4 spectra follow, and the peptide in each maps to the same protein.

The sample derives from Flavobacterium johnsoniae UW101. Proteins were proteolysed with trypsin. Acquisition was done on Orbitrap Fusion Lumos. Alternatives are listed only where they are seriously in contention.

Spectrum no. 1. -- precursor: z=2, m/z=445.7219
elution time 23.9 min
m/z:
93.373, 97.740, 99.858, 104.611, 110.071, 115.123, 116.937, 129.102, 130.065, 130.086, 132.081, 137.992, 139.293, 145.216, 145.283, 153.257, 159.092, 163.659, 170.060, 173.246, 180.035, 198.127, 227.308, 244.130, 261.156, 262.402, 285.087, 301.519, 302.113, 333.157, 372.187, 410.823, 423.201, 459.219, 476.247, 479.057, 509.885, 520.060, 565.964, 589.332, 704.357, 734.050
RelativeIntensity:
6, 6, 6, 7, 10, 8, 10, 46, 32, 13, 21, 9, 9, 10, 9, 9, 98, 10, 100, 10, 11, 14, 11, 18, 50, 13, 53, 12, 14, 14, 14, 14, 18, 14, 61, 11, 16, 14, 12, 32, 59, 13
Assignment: WDISQNK - firm
Peak labels:
129.102,y1-H2O
130.086,y1-NH3
159.092,Imm-W
244.130,y2-NH3
261.156,y2
302.113,b2
372.187,y3-NH3
459.219,y4-NH3
476.247,y4
589.332,y5
704.357,y6

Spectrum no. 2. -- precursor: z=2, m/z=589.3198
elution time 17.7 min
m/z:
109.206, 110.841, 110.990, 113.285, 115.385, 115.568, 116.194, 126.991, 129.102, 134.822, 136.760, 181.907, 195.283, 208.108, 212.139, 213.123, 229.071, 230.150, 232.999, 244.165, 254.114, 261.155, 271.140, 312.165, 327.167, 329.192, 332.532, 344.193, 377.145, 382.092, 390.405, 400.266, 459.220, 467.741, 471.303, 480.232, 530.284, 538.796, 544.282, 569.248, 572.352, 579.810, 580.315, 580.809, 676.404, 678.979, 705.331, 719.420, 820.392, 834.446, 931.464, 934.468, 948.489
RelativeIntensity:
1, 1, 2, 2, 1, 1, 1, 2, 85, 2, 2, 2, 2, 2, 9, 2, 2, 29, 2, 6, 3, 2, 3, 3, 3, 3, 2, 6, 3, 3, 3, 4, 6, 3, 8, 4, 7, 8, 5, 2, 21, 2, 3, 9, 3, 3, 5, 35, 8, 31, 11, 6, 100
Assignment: TKNDFTARPK - firm
Peak labels:
129.102,y1-H2O
212.139,b2-H2O
213.123,b2-NH3
230.150,b2
244.165,y2
327.167,b3-NH3
329.192,int(TAR)
344.193,b3
377.145,int(NDF)
400.266,y3
459.220,b4
467.741,b8++
471.303,y4
530.284,y9-NH3++
538.796,y9++
572.352,y5
580.315,p-H2O++
580.809,p-NH3++
719.420,y6
834.446,y7
931.464,y8-NH3
934.468,b8
948.489,y8

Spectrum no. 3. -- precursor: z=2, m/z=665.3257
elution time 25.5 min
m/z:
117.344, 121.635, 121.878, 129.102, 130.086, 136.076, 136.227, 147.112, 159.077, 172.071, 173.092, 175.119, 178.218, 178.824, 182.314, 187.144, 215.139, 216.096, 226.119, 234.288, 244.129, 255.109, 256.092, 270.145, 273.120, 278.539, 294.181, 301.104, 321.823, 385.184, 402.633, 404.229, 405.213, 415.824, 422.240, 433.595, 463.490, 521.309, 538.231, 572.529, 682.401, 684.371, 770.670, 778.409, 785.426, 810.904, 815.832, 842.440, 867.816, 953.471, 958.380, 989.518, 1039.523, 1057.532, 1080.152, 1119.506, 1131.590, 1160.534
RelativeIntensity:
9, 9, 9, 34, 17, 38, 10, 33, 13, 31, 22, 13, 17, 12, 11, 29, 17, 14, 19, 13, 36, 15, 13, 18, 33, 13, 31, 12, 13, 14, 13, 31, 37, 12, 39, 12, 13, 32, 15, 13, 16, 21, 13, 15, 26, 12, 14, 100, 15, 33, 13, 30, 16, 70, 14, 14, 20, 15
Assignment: NGTSQGTYVQFK - firm
Peak labels:
129.102,y1-H2O
130.086,y1-NH3
136.076,Imm-Y
147.112,y1
159.077,int(GT)
172.071,b2
216.096,int(SQ)
255.109,b3-H2O
256.092,b3-NH3
273.120,b3
294.181,y2
404.229,y3-H2O
405.213,y3-NH3
422.240,y3
521.309,y4
684.371,y5
785.426,y6
842.440,y7
953.471,y8-NH3
1039.523,y9-H2O
1057.532,y9

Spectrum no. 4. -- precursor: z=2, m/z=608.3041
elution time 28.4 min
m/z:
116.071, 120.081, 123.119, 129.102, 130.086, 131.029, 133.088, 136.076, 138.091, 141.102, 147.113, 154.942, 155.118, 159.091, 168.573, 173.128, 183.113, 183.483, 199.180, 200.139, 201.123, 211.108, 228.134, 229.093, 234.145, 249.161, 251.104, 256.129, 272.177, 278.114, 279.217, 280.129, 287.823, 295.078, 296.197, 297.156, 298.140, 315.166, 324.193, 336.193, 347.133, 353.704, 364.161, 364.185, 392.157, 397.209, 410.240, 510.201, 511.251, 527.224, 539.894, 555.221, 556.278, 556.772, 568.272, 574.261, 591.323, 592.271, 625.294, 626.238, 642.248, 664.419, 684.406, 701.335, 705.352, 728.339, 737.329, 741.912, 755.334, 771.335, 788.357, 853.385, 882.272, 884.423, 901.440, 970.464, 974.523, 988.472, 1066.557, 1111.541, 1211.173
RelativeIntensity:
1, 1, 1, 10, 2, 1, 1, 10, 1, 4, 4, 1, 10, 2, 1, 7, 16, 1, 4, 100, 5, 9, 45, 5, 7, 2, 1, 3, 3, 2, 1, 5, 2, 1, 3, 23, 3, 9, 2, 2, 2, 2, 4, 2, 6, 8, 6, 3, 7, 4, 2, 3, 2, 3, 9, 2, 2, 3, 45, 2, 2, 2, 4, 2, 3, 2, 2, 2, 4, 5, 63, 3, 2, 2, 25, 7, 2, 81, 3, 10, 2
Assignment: NLSLYGGNYSK - firm
Peak labels:
129.102,y1-H2O
130.086,y1-NH3
136.076,Imm-Y
147.113,y1
173.128,int(LS-CO)
183.113,int(LS-H2O)
200.139,a2
201.123,int(LS)
211.108,b2-NH3
228.134,b2
229.093,int(GGN)
234.145,y2
251.104,int(YS)
278.114,int(NY)
297.156,b3-H2O
298.140,b3-NH3
315.166,b3
364.185,int(SLY)
392.157,int(YGGN)
397.209,y3
410.240,b4-H2O
511.251,y4
568.272,y5
625.294,y6
705.352,b7
771.335,y7-NH3
788.357,y7
884.423,y8-NH3
901.440,y8
970.464,y9-H2O
988.472,y9

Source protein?
Leucine-rich repeat-containing protein, typical subtype (Fjoh_3247, A5FEV4).